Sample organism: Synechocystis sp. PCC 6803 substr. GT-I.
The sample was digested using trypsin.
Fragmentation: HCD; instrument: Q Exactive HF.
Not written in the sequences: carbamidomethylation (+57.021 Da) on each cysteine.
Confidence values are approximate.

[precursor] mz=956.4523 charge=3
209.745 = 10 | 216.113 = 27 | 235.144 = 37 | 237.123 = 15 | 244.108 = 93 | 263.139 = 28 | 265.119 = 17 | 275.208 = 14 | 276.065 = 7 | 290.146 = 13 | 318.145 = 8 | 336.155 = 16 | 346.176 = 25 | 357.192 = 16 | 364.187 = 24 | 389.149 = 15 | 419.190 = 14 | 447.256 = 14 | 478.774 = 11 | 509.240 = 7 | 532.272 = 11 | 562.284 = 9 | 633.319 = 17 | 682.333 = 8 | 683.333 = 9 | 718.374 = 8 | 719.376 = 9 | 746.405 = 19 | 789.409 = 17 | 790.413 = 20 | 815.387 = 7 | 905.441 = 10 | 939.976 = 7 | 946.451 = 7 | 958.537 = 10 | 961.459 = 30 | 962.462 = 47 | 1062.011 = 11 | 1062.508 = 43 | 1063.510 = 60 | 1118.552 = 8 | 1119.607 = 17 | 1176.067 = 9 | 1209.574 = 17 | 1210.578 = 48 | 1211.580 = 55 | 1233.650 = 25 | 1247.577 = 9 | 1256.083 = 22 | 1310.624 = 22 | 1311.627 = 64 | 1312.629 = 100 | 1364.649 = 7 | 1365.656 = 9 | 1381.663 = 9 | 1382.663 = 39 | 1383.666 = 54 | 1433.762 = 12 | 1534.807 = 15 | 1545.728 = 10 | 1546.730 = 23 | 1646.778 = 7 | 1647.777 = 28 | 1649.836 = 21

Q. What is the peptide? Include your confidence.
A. GWICDIDETQN(deam)TTVNYPILADGDKK (95%)

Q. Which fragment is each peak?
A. 216.113 [a2]; 244.108 [b2]; 275.208 [y2]; 357.192 [b3]; 389.149 [internal ICD]; 447.256 [y4]; 478.774 [y9 2+]; 562.284 [y5]; 633.319 [y6]; 746.405 [y7]; 939.976 [y17 2+]; 1062.011 [y19 2+]; 1118.552 [y20 2+]; 1119.607 [y10]; 1176.067 [y21 2+]; 1233.650 [y11]; 1247.577 [y22-NH3 2+]; 1256.083 [y22 2+]; 1312.629 [y23 2+]; 1433.762 [y13]; 1534.807 [y14]; 1649.836 [y15]

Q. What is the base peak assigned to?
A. At m/z 1312.629 the ion is y23 2+, which denotes the last 23 residues (ICDIDETQNTTVNYPILADGDKK), charge 2+.

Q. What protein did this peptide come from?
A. Rehydrin (slr1198, P73348), residues 79 to 103.

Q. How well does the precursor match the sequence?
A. The theoretical m/z is 956.4516, which gives an error of +0.7 ppm.